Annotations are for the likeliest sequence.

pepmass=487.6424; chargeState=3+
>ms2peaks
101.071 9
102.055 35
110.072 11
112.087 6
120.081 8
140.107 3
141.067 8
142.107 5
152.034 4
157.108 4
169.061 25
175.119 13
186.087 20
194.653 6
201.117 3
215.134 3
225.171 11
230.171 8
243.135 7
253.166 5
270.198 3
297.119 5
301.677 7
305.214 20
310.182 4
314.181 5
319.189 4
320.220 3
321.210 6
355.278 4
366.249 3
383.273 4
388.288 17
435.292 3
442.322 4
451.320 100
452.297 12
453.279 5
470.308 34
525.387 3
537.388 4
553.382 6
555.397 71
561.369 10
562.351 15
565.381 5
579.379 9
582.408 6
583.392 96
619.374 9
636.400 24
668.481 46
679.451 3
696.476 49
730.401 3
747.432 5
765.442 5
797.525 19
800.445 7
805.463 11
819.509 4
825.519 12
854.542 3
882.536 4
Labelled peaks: 101.07 imm(Q), 102.06 imm(E), 112.09 imm(R-NH3), 186.09 internal GQ, 243.14 internal LE, 253.17 b2-NH3, 305.21 intact tag, 355.28 a3, 366.25 b3-NH3, 383.27 b3, 451.32 y1, 452.30 b4-H2O, 453.28 b4-NH3, 470.31 b4, 555.40 a5, 561.37 y2-H2O, 562.35 y2-NH3, 565.38 b5-H2O, 579.38 y2, 583.39 b5, 619.37 y3-NH3, 636.40 y3, 668.48 a6, 679.45 b6-NH3, 696.48 b6, 747.43 y4-H2O, 765.44 y4, 797.53 a7, 825.52 b7, 854.54 a8, 882.54 b8
Best candidate: RILSLLEGQK(tmtpro)
Certainty: firm
Mods: a TMTpro tag on K10
Elemental formula: C59[13C]7H118N16[15N]2O18
Calculated monoisotopic mass: 1459.9047 Da
Mass error: +0.5 ppm
Matched intensity: 75%
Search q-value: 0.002
Organism: Homo sapiens
Neutral mass: 1459.905 Da

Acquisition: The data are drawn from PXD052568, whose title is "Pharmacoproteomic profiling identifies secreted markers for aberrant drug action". The sample derives from Homo sapiens. Recorded for this sample: strain: HepaRG. For digestion, trypsin was used.